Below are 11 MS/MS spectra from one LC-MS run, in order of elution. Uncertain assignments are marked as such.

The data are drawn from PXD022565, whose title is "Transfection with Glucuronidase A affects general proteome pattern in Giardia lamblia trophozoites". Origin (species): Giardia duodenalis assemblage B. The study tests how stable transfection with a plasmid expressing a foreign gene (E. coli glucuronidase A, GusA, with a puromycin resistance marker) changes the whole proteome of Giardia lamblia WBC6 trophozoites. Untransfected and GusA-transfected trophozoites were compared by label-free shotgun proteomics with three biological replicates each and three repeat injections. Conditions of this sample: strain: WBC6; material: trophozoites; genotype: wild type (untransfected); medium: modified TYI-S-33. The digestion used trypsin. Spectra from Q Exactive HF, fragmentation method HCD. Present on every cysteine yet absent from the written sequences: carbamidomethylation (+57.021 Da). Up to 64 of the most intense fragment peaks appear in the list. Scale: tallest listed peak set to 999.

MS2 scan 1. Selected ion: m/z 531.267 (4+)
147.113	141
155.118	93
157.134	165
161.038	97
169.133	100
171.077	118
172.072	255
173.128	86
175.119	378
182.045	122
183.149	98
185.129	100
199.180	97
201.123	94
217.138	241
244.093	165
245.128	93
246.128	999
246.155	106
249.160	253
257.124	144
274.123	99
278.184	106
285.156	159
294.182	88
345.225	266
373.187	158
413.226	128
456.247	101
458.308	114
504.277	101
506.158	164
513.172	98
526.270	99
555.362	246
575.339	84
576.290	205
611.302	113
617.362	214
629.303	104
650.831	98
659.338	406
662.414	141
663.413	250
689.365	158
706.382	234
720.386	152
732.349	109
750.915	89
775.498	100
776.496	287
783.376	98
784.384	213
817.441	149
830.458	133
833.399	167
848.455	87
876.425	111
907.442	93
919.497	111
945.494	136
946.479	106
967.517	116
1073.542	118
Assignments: 175.12 -> y1 +R, 246.16 -> y2 +A, 345.23 -> y3 +V, 458.31 -> y4 +I, 555.36 -> y5 +P, 278.18 -> y5(2+), 830.46 -> y8 +GSM, 967.52 -> y9 +H, 750.92 -> y14(2+), 506.16 -> b4
Sequence: DM(+15.99)NELPVTVHHGSMPIVAR at M+3, 0.98
Modified residues: oxidation on M2 | Residues whose order the peaks leave open: D1-E4, P6-H10, G12-M14

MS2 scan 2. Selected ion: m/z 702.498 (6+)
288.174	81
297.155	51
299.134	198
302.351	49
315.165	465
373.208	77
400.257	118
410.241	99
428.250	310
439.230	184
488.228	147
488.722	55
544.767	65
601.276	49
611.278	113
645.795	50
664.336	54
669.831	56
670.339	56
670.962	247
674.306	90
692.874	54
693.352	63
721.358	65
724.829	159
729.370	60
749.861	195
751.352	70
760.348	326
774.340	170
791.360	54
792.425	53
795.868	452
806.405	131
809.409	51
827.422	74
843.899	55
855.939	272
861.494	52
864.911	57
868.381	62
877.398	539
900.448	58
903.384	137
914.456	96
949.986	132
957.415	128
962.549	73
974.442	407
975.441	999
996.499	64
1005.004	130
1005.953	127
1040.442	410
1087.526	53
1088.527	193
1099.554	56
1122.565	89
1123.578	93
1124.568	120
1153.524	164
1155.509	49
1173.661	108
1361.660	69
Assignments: 439.23 -> y3 +YTR, 611.28 -> y5 +GD, 774.34 -> y6 +Y, 903.38 -> y7 +E, 1040.44 -> y8 +H, 1153.52 -> y9 +I, 645.80 -> y10(2+) +H, 674.31 -> y11(2+) +G, 724.83 -> y12(2+) +T, 760.35 -> y13(2+) +A, 795.87 -> y14(2+) +A, 877.40 -> y15(2+) +Y, 957.42 -> y16(2+) +C, 670.96 -> y17(3+) +P, 791.36 -> b8, 843.90 -> b16(2+), 900.45 -> b17(2+) +I, 949.99 -> b18(2+) +V, 299.13 -> internal PSN
Sequence: STGPVDAYHSHINAVHIVPSNPCYAATGHIHEYGDYTR at M+3, 0.65; else STGPVDAYHSHINAVHIVPSN(+0.98)PCYAATGHIHEYGDYTR at M+2, 0.25

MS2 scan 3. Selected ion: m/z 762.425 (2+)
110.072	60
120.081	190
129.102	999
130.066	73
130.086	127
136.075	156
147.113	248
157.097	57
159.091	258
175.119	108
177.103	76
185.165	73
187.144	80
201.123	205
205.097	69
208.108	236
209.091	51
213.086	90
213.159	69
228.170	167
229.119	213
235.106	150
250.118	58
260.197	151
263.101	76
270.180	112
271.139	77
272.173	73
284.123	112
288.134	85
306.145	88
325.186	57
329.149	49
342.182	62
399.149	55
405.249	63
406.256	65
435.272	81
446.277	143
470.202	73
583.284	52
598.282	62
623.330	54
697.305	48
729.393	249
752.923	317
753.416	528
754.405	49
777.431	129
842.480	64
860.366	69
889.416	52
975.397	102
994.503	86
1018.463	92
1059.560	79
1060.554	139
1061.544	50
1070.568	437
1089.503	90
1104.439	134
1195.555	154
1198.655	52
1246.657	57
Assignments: 147.11 -> y1 +K, 260.20 -> y2 +I, 446.28 -> y3 +W, 729.39 -> y6 +PAD, 842.48 -> y7 +L, 1070.57 -> y9 +PM, 1198.66 -> y10 +K, 325.19 -> b3 +QPV, 129.10 -> y1-H2O, 130.09 -> y1-NH3, 208.11 -> b2-H2O, 209.09 -> b2-NH3, 435.27 -> b4-H2O, 777.43 -> b7-NH3, 1059.56 -> b10-H2O, 1060.55 -> b10-NH3, 623.33 -> b11-H2O(2+), 752.92 -> prec-H2O(2+), 753.42 -> prec-NH3(2+), 228.17 -> internal VK, 284.12 -> internal PAD, 342.18 -> internal PML, 470.20 -> internal PADW, 583.28 -> internal PADWI, 159.09 -> imm. W
Sequence: QPVKPMLPADWIK at M+1, 0.99
Modified residues: none | Residues whose order the peaks leave open: Q1-V3, P5-M6, P8-D10

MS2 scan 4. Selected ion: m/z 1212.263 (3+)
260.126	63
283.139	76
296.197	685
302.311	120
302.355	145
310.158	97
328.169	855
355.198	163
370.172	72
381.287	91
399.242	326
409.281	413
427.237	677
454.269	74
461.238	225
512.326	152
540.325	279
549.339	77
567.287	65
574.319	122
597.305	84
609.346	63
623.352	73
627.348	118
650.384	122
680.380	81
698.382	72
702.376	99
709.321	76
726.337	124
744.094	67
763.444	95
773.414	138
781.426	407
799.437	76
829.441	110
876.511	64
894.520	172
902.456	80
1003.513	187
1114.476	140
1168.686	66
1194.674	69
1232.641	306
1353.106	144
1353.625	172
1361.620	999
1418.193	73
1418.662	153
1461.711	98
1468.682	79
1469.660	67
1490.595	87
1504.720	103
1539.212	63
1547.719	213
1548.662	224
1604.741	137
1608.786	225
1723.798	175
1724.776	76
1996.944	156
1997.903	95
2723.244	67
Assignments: 461.24 -> y4, 574.32 -> y5 +I, 702.38 -> y6 +Q, 773.41 -> y7 +A, 902.46 -> y8 +E, 1003.51 -> y9 +T, 1232.64 -> y11 +TK, 1461.71 -> y13 +ND, 1608.79 -> y14 +F, 1723.80 -> y15 +D, 1996.94 -> y17 +SW, 1361.62 -> y24(2+), 1418.19 -> y25(2+) +I, 1468.68 -> y26(2+) +T, 1547.72 -> y28(2+) +SA, 328.17 -> b3 +MPV, 427.24 -> b4 +V, 540.33 -> b5 +I, 627.35 -> b6 +S, 698.38 -> b7 +A, 799.44 -> b8 +T, 1194.67 -> b12, 1353.11 -> y24-NH3(2+), 1539.21 -> y28-NH3(2+), 310.16 -> b3-H2O, 609.35 -> b6-H2O, 680.38 -> b7-H2O, 781.43 -> b8-H2O, 894.52 -> b9-H2O, 399.24 -> a4, 512.33 -> a5, 260.13 -> internal SAT, 283.14 -> internal PAN, 296.20 -> internal PVV, 370.17 -> internal PANS, 409.28 -> internal PVVI
Sequence: MPVVISATIPANSNLESWDFNDTKTEAQINEAK at M+1, 0.95
Modified residues: none | Residues whose order the peaks leave open: M1-V3, P10-N12, S13-E16, S17-W18, N21-D22, T23-K24, N30-K33

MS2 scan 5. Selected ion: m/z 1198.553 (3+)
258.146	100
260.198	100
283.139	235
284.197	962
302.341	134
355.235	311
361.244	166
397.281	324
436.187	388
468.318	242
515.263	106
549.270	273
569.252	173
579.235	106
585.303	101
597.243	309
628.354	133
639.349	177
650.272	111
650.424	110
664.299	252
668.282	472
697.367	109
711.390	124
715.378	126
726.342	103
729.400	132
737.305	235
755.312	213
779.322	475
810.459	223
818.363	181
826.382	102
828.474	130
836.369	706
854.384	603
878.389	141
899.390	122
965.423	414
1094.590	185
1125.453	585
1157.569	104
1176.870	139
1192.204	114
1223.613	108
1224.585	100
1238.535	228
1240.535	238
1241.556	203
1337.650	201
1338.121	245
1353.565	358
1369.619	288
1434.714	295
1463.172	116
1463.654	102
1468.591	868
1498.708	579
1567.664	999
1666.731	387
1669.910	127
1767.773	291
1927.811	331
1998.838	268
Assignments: 260.20 -> y2 +IK, 361.24 -> y3 +T, 639.35 -> y5 +FM, 1498.71 -> y12, 1369.62 -> y23(2+), 597.24 -> b5, 668.28 -> b6 +A, 755.31 -> b7 +S, 854.38 -> b8 +V, 1666.73 -> b29(2+), 1337.65 -> y11-CH4SO, 1434.71 -> y12-CH4SO, 579.24 -> b5-H2O, 650.27 -> b6-H2O, 737.31 -> b7-H2O, 836.37 -> b8-H2O, 569.25 -> a5, 826.38 -> a8, 1192.20 -> prec-NH3(3+), 258.15 -> internal ASV, 585.30 -> internal PLQM(+15.99)V
Sequence: EMAQHASVPCINALDDFGHPLQM(+15.99)VCDFMTIK at M+2, 0.85
Modified residues: oxidation on M23 | Residues whose order the peaks leave open: E1-H5, P9-H19, P20-D26, F27-M28, I30-K31

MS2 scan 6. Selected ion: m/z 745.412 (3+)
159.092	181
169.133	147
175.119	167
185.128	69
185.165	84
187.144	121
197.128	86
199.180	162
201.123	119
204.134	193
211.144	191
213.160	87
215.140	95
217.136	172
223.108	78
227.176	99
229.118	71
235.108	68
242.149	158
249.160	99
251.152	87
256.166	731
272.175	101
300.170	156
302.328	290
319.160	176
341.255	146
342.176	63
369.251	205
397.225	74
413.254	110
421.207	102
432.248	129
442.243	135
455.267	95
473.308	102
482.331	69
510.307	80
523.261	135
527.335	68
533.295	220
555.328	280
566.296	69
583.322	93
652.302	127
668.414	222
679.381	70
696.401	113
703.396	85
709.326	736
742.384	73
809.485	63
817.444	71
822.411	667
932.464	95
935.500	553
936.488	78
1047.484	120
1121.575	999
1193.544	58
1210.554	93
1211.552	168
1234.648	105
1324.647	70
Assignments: 204.13 -> y2 +GK, 319.16 -> y3 +D, 432.25 -> y4 +I, 533.30 -> y5 +T, 703.40 -> y7 +GI, 817.44 -> y8 +N, 932.46 -> y9 +D, 1047.48 -> y10 +D, 1210.55 -> y11 +Y, 242.15 -> b2 +LQ, 583.32 -> b5 +LNN, 696.40 -> b6 +L, 809.49 -> b7 +I, 566.30 -> b5-NH3, 679.38 -> b6-NH3, 1211.55 -> y11+i
Sequence: LQLNNLIVLYDDNGITIDGK at M+3, 0.90
Modified residues: none | Residues whose order the peaks leave open: L1-Q2, L3-N5, V8-L9, G14-I15, G19-K20

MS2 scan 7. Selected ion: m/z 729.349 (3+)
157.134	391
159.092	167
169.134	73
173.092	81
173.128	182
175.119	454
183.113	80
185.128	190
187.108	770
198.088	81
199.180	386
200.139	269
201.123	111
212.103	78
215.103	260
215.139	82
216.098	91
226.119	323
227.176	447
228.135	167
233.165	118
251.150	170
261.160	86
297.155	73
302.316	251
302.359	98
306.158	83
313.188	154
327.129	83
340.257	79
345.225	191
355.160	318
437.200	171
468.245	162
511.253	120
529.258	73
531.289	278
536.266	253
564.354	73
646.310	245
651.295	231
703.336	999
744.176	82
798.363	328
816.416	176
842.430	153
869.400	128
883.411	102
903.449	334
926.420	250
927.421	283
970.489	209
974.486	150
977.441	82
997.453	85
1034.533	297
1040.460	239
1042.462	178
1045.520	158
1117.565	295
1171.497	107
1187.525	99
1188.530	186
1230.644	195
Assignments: 175.12 -> y1 +R, 306.16 -> y2 +M, 437.20 -> y3 +M, 536.27 -> y4 +V, 651.30 -> y5 +D, 798.36 -> y6 +F, 869.40 -> y7 +A, 926.42 -> y8 +G, 1040.46 -> y9 +N, 1187.53 -> y10 +F, 185.13 -> b2 +AI, 313.19 -> b3 +Q, 529.26 -> b5 +SE, 883.41 -> b8 +PQE, 927.42 -> y16-NH3(2+), 511.25 -> b5-H2O, 157.13 -> a2, 355.16 -> internal EPQ, 468.25 -> internal PQEL, 1188.53 -> y10+i
Sequence: AIQSEPQELFNGAFDVMMR at M+3, 0.99
Modified residues: none | Residues whose order the peaks leave open: A1-I2, S4-E5, P6-E8

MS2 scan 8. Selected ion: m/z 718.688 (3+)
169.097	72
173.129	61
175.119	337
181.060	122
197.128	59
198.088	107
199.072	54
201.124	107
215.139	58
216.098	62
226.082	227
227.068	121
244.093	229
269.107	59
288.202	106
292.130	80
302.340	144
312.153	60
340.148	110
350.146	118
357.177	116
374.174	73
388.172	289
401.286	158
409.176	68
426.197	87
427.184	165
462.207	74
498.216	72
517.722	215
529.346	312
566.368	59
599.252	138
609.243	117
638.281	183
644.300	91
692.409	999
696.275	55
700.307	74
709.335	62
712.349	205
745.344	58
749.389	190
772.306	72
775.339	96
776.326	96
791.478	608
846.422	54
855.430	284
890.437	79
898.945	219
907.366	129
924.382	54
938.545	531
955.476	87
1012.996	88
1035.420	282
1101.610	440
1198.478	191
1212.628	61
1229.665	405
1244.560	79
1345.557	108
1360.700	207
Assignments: 175.12 -> y1 +R, 288.20 -> y2 +L, 401.29 -> y3 +L, 529.35 -> y4 +Q, 692.41 -> y5 +Y, 791.48 -> y6 +V, 938.55 -> y7 +F, 1101.61 -> y8 +Y, 1229.67 -> y9 +Q, 1360.70 -> y10 +M, 749.39 -> y11(2+) +H, 855.43 -> y13(2+) +PD, 898.95 -> y14(2+) +S, 955.48 -> y15(2+) +L, 1013.00 -> y16(2+) +D, 244.09 -> b2 +QD, 357.18 -> b3 +L, 924.38 -> b8, 1212.63 -> y9-NH3, 846.42 -> y13-H2O(2+), 890.44 -> y14-NH3(2+), 226.08 -> b2-H2O, 227.07 -> b2-NH3, 340.15 -> b3-NH3, 426.20 -> b4-H2O, 427.18 -> b4-NH3, 638.28 -> b6-H2O, 775.34 -> b7-H2O, 776.33 -> b7-NH3, 388.17 -> b7-H2O(2+), 907.37 -> b8-NH3, 1035.42 -> b9-NH3, 517.72 -> b9-H2O(2+), 1198.48 -> b10-NH3, 599.25 -> b10-H2O(2+), 1345.56 -> b11-NH3, 216.10 -> a2, 712.35 -> prec-H2O(3+), 173.13 -> internal LS-CO, 201.12 -> internal LS, 269.11 -> internal HM, 292.13 -> internal QY, 350.15 -> internal PDH, 609.24 -> internal PDHMQ, 772.31 -> internal PDHMQY
Sequence: QDLSPDHMQYFVYQLLR at M+1, 0.99
Modified residues: none | Residues whose order the peaks leave open: P5-D6

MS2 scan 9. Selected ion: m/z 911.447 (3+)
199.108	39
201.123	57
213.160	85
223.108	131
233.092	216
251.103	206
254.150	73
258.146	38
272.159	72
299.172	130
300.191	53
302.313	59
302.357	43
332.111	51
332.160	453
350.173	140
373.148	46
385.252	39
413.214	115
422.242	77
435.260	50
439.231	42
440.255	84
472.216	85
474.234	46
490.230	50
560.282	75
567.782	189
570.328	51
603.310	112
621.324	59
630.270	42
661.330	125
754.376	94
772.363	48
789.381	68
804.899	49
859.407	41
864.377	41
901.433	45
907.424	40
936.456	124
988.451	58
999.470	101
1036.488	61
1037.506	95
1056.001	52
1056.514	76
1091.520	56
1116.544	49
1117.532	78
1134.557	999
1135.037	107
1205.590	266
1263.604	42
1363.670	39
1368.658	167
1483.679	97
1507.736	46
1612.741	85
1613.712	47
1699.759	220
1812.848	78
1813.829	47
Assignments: 413.21 -> y3 +HEK, 560.28 -> y4 +F, 661.33 -> y5 +T, 789.38 -> y6 +Q, 936.46 -> y7 +F, 1037.51 -> y8 +T, 1134.56 -> y9 +P, 567.78 -> y9(2+), 1205.59 -> y10 +A, 603.31 -> y10(2+), 1368.66 -> y11 +Y, 1483.68 -> y12 +D, 1612.74 -> y13 +E, 1699.76 -> y14 +S, 1812.85 -> y15 +L, 999.47 -> y17(2+) +GQ, 1056.00 -> y18(2+) +I, 1091.52 -> y19(2+) +A, 1135.04 -> y20(2+) +S, 251.10 -> b2 +YS, 350.17 -> b3 +V, 621.32 -> b6 +LSA, 1363.67 -> b13, 258.15 -> y2-H2O, 772.36 -> y6-NH3, 1116.54 -> y9-H2O, 1117.53 -> y9-NH3, 233.09 -> b2-H2O, 332.16 -> b3-H2O, 223.11 -> a2, 199.11 -> internal PT, 201.12 -> internal LS, 213.16 -> internal VL, 254.15 -> internal LSA-H2O, 272.16 -> internal LSA, 299.17 -> internal IGQ, 300.19 -> internal SVL, 332.11 -> internal SED, 474.23 -> internal PTFQ
Sequence: YSVLSAIGQLSEDYAPTFQTFHEK at M+1, 0.99
Modified residues: none | Residues whose order the peaks leave open: Y1-S2, G8-Q9, H22-K24

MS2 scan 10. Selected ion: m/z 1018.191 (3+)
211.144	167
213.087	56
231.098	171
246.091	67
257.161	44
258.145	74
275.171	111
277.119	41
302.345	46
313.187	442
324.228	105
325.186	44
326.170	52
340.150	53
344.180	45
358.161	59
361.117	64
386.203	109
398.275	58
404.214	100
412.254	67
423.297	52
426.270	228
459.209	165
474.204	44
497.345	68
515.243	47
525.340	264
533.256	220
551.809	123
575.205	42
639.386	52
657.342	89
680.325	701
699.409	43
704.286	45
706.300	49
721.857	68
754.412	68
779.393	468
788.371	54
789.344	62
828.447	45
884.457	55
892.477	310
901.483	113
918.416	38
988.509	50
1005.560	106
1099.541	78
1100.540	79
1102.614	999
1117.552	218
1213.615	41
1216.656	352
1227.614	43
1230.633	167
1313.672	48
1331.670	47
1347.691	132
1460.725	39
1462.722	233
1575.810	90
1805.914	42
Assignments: 275.17 -> y2 +QK, 404.21 -> y3 +E, 533.26 -> y4 +E, 680.33 -> y5 +F, 779.39 -> y6 +V, 892.48 -> y7 +L, 1005.56 -> y8 +L, 1102.61 -> y9 +P, 551.81 -> y9(2+), 1216.66 -> y10 +N, 313.19 -> b3 +LAQ, 426.27 -> b4 +L, 525.34 -> b5 +V, 639.39 -> b6 +N, 754.41 -> b7 +D, 901.48 -> b8 +F, 988.51 -> b9 +S, 1117.55 -> b10 +E, 1230.63 -> b11 +I, 1460.73 -> b13 +TE, 257.16 -> y2-H2O, 258.15 -> y2-NH3, 386.20 -> y3-H2O, 515.24 -> y4-H2O, 884.46 -> b8-NH3, 1099.54 -> b10-H2O, 1213.62 -> b11-NH3, 1313.67 -> b12-H2O, 398.28 -> a4, 497.35 -> a5, 211.14 -> internal PL, 213.09 -> internal TE-H2O, 231.10 -> internal TE, 277.12 -> internal FE, 324.23 -> internal PLL, 325.19 -> internal NPL, 326.17 -> internal EIT-H2O, 340.15 -> internal ELD-H2O, 344.18 -> internal EIT, 358.16 -> internal ELD, 412.25 -> internal AQLV, 423.30 -> internal PLLV, 459.21 -> internal TELD, 699.41 -> internal PLLVFE, 1100.54 -> b10-H2O+i
Sequence: LAQLVNDFSEITELDM(+15.99)NPLLVFEEQK at M+1, 0.90
Modified residues: oxidation on M16 | Residues whose order the peaks leave open: L1-Q3, T12-E13, L14-M16, Q25-K26

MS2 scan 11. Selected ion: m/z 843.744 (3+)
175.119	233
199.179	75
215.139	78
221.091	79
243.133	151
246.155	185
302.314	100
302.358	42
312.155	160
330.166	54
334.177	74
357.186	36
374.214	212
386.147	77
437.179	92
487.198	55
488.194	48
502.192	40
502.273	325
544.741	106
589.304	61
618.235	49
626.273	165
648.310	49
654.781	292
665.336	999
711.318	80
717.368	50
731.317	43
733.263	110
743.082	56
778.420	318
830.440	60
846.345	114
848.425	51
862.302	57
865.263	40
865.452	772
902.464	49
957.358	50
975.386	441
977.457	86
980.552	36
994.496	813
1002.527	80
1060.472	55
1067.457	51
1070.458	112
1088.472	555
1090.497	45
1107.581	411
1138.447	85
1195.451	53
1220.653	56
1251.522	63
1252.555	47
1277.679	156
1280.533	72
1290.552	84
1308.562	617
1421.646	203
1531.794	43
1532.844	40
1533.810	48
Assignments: 175.12 -> y1 +R, 246.16 -> y2 +A, 374.21 -> y3 +Q, 502.27 -> y4 +Q, 665.34 -> y5 +Y, 778.42 -> y6 +L, 865.45 -> y7 +S, 994.50 -> y8 +E, 1107.58 -> y9 +L, 1220.65 -> y10 +L, 1277.68 -> y11 +G, 731.32 -> b6, 846.35 -> b7 +D, 975.39 -> b8 +E, 1088.47 -> b9 +L, 1251.52 -> b10 +Y, 1308.56 -> b11 +G, 1421.65 -> b12 +L, 357.19 -> y3-NH3, 648.31 -> y5-NH3, 848.43 -> y7-NH3, 977.46 -> y8-NH3, 1070.46 -> b9-H2O, 1290.55 -> b11-H2O, 1060.47 -> a9, 215.14 -> internal EL-CO, 221.09 -> internal YG, 243.13 -> internal EL, 312.16 -> internal LES-H2O, 330.17 -> internal LES, 334.18 -> internal LYG, 386.15 -> internal PCQ, 487.20 -> internal PCQT, 618.24 -> internal PCQTM, 733.26 -> internal PCQTMD
Sequence: IPCQTMDELYGLLESLYQQAR at M+1, 0.98
Modified residues: only the fixed ones | Residues whose order the peaks leave open: I1-M6